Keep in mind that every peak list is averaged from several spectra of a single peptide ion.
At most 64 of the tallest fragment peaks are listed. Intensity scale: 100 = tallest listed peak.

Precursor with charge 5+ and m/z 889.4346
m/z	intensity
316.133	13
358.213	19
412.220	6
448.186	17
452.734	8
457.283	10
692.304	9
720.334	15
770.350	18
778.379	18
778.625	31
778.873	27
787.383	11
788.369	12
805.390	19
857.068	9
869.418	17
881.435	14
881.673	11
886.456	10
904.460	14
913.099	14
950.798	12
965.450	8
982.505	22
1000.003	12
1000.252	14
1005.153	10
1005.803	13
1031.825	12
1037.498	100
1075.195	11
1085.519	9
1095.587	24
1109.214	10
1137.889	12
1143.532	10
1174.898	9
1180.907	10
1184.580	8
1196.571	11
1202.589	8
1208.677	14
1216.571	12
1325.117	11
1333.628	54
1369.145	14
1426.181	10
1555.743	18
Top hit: TTMNPFLVQSTLPYLAPHFDQIANHHYRPAFDEGMQQK, fairly confident, 90%
Molecular formula: C201H296N54O57S2; Calculated monoisotopic mass: 4442.1365 Da
Peak identities:
- b3-H2O, 316.133
- internal PFL, 358.213
- b4, 448.186
- internal PFLV, 457.283
- b6, 692.304
- y6, 720.334
- b7-H2O, 787.383
- b7-NH3, 788.369
- b7, 805.390
- y21³⁺, 857.068
- b8-H2O, 886.456
- b8, 904.460
- y23³⁺, 913.099
- y24³⁺, 950.798
- y25³⁺, 1005.153
- y26³⁺, 1037.498
- y27³⁺, 1075.195
- y18²⁺, 1085.519
- y29³⁺, 1137.889
- b11-H2O, 1202.589
- y20²⁺, 1216.571
- y22-NH3²⁺, 1325.117
- y22²⁺, 1333.628
- y23²⁺, 1369.145
- y26²⁺, 1555.743

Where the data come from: The sample originates from Escherichia coli. Ions fragmented via HCD.